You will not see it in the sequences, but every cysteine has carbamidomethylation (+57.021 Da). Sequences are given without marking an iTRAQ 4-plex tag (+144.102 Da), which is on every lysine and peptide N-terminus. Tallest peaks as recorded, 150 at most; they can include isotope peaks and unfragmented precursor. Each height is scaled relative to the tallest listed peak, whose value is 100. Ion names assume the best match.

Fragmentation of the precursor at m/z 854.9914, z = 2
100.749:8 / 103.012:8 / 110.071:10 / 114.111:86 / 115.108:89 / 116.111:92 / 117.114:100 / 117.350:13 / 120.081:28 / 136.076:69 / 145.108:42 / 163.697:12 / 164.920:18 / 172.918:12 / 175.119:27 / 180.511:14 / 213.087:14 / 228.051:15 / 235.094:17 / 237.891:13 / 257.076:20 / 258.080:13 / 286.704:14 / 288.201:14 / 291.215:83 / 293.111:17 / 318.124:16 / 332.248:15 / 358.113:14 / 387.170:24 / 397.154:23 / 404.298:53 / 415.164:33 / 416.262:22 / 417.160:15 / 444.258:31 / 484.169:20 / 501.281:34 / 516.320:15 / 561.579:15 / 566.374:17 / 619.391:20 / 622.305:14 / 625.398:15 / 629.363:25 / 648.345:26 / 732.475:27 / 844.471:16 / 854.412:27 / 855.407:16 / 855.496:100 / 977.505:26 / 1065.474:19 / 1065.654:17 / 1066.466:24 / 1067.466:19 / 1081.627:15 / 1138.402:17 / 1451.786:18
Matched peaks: 291.215 y(1)+ +K, 404.298 y(2)+ +L, 619.391 y(4)+ +SQ, 732.475 y(5)+ +L, 1451.786 y(12)+, 444.258 b(3)+ +IGE, 501.281 b(4)+ +G, 648.345 b(5)+ +F, 977.505 b(8)+ +LTD, 844.471 b(7)-H2O+, 416.262 a(3)+, 120.081 immonium F, 145.108 intact tag, 114.111 reporter ion, 115.108 reporter ion, 116.111 reporter ion, 117.114 reporter ion
Best hit: IGEGFLTDLSQLK
Confidence: 99%
Other possibilities: none
Elemental formula: C72[13C]6H129N17[15N]2O23
Mass error: +1.9 ppm
Intensity explained: 48%
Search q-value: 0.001
Protein: Glycogen phosphorylase, brain form (Pygb, Q8CI94)
Protein positions: 508-520
Neutral mass: 1707.968 Da
Stretches of unproven order: G2-E3, L6-D8, S10-Q11

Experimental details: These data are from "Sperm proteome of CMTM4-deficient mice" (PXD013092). Source organism: Mus musculus. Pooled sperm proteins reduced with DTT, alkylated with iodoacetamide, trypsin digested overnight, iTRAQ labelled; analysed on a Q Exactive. The sample: material: sperm; itraq mix: Cmtm4 knockout and wild type. Protease: trypsin. Data were collected on Q Exactive.